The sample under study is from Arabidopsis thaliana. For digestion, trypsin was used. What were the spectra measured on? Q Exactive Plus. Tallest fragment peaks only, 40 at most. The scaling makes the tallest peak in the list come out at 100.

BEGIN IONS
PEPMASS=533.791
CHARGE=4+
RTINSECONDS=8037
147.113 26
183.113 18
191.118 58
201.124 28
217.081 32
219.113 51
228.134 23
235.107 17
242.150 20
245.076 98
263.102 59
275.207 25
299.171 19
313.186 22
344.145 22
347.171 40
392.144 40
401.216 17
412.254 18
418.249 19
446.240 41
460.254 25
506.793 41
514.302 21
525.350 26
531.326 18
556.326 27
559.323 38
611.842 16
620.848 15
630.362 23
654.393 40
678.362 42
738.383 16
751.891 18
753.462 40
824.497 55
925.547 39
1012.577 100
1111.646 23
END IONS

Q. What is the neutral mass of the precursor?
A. 2131.135 Da, found by subtracting 1.00728 from the m/z and multiplying the difference by 4.

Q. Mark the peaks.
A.
147.11 → y1
191.12 → a2
217.08 → int DE-28
219.11 → b2
228.13 → int AVG
235.11 → int FD-28
242.15 → int GAL
245.08 → int DE
263.10 → int FD
275.21 → y2
299.17 → int AVGA
313.19 → int GALA
344.15 → int DEV
392.14 → int FDE
446.24 → b5
506.79 → y9^2+
525.35 → y4
531.33 → a6
556.33 → y10^2+
559.32 → b6
611.84 → y11-18^2+
620.85 → y11^2+
630.36 → b7
654.39 → y5
678.36 → y12^2+
751.89 → y13^2+
753.46 → y6
824.50 → y7
925.55 → y8
1012.58 → y9
1111.65 → y10

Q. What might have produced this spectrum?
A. FAVGALAFDEVSTAVEHLKK [very strong, 99%]

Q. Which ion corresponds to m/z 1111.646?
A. Peak at m/z 1111.646, assigned y10: the last 10 residues (VSTAVEHLKK), charge 1+.